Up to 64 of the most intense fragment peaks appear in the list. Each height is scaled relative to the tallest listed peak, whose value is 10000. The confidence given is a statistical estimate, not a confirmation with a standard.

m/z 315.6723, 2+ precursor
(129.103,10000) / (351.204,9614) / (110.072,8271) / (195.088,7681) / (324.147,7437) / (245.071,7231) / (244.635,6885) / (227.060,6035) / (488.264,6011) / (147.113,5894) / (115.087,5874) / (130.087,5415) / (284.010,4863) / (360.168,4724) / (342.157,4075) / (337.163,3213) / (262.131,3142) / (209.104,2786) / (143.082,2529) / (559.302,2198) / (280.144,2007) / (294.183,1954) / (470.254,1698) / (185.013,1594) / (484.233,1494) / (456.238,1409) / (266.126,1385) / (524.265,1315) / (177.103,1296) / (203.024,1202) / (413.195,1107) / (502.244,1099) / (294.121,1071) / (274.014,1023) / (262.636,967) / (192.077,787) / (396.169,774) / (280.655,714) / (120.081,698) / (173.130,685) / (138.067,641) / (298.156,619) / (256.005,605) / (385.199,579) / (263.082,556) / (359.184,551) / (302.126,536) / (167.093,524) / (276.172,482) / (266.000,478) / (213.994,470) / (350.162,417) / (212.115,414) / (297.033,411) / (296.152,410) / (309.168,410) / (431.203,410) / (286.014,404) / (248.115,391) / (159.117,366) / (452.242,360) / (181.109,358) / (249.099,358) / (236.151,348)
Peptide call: AAHGFK (confidence 98%)
Modifications: none; Calculated mass: 629.3285 Da; Cleavages seen: 5 of 5; From protein: WD repeat-containing protein 44 (WDR44, Q5JSH3); Residues whose order the peaks leave open: none
Fragment matches: imm. H 110.072, a2 115.087, imm. F 120.081, y1-H2O 129.103, y1-NH3 130.087, b2 143.082, y1 147.113, internal HG-CO 167.093, internal AH-CO 181.109, internal HG 195.088, internal AH 209.104, y4++ 244.635, b3-H2O 262.131, internal AHG 266.126, y2-H2O 276.172, b3 280.144, y2 294.183, a4 309.168, b4 337.163, internal HGF 342.157, y3 351.204, internal AHGF 413.195, a5 456.238, y4-H2O 470.254, b5 484.233, y4 488.264, y5 559.302

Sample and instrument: Sample origin: Homo sapiens. Proteins were proteolysed with trypsin. MS2 fragmentation method: HCD.